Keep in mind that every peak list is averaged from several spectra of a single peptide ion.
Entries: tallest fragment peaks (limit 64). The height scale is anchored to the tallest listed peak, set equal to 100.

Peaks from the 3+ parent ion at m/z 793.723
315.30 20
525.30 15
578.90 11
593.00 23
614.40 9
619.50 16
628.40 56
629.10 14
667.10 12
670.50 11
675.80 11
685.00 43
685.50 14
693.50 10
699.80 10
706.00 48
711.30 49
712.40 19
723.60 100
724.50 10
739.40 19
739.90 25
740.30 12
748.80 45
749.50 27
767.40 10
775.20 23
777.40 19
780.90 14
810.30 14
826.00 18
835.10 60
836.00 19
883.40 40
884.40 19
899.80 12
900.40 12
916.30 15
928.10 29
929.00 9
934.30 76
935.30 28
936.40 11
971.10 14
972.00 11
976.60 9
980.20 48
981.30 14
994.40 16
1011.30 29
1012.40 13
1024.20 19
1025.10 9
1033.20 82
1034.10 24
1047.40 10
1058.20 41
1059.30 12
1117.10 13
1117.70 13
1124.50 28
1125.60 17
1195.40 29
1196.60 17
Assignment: YTGVC[+57.0215]HTDLHALQGDWPLPAK (prob. 99%)
Chemical formula: C107H159N29O31S
Monoisotopic mass: 2378.1478 Da
Source protein: Alcohol dehydrogenase (adh1, P00332)
Protein positions: 42-62
Peak assignments: 525.30 -> y5, 593.00 -> b10 2+, 628.40 -> b11 2+, 667.10 -> y12 2+, 675.80 -> b12-H2O 2+, 685.00 -> b12 2+, 706.00 -> y19 3+, 711.30 -> y6, 712.40 -> y6 isotope, 723.60 -> y13 2+, 748.80 -> b13 2+, 777.40 -> b14 2+, 780.90 -> y14 2+, 835.10 -> b15 2+, 883.40 -> y8, 884.40 -> y8 isotope, 899.80 -> y16 2+, 916.30 -> b8-H2O, 928.10 -> b16 2+, 934.30 -> b8, 935.30 -> b8 isotope, 976.60 -> b17 2+, 980.20 -> y17 2+, 994.40 -> y9-NH3, 1011.30 -> y9, 1012.40 -> y9 isotope, 1033.20 -> b18 2+, 1047.40 -> b9, 1058.20 -> y19 2+, 1117.10 -> b20 2+, 1124.50 -> y10, 1125.60 -> y10 isotope

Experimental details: The sample under study is from Schizosaccharomyces pombe. MS/MS fragmentation: CID. Fragment m/z values are accurate only to about 0.5.